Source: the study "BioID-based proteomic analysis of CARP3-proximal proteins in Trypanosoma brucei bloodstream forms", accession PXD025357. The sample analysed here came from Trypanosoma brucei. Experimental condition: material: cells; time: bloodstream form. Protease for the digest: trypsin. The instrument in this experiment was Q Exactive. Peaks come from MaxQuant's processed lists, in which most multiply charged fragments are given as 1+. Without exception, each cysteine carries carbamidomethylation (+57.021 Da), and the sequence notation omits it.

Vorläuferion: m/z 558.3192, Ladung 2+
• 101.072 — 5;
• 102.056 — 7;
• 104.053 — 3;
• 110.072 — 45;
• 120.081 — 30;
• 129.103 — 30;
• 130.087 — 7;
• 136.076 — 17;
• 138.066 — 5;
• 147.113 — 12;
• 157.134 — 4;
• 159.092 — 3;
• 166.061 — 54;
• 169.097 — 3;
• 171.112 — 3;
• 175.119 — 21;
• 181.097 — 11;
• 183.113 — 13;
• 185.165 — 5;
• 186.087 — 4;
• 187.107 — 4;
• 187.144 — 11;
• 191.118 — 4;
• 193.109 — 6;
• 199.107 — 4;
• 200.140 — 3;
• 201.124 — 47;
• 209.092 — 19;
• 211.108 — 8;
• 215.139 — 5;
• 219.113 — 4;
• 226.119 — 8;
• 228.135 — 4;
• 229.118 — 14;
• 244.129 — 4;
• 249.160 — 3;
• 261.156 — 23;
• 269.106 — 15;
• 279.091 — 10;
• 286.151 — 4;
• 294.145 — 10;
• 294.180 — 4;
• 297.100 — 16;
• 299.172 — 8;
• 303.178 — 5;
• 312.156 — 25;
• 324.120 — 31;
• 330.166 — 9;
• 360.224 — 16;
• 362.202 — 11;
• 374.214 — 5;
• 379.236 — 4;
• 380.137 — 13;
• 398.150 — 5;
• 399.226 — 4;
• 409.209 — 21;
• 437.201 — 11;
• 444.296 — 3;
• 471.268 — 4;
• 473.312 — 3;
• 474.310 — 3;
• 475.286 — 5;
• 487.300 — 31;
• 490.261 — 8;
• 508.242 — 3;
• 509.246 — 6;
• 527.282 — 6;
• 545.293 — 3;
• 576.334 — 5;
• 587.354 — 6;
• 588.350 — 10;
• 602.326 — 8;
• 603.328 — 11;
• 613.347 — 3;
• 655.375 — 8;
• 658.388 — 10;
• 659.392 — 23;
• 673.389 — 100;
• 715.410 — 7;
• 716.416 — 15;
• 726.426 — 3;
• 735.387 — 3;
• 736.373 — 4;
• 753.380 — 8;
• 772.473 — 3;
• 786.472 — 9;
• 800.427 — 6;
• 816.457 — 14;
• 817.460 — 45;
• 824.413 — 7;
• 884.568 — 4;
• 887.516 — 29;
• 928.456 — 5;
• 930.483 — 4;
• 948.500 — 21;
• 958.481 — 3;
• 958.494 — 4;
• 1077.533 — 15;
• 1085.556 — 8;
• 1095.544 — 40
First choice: EVTLPTLSQK (secure)
Molecular formula: C49H86N12O17; Matched intensity: 29%; Bonds covered: 7 of 9; From protein: ATP-dependent DEAD/H RNA helicase, putative (Tb03.48O8.220, Q582X2); Location: 384-393; Organism: Trypanosoma brucei
Assigned peaks: [(101.072, "imm Q"), (102.056, "a1"), (129.103, "y1-H2O"), (130.087, "y1-NH3"), (147.113, "y1"), (201.124, "a2"), (211.108, "b2-H2O"), (229.118, "b2"), (312.156, "b3-H2O"), (330.166, "b3"), (362.202, "y3"), (399.226, "PTLS internal"), (475.286, "y4"), (527.282, "PTLSQ internal"), (576.334, "y5"), (655.375, "y6-H2O"), (673.389, "y6"), (786.472, "y7"), (887.516, "y8")]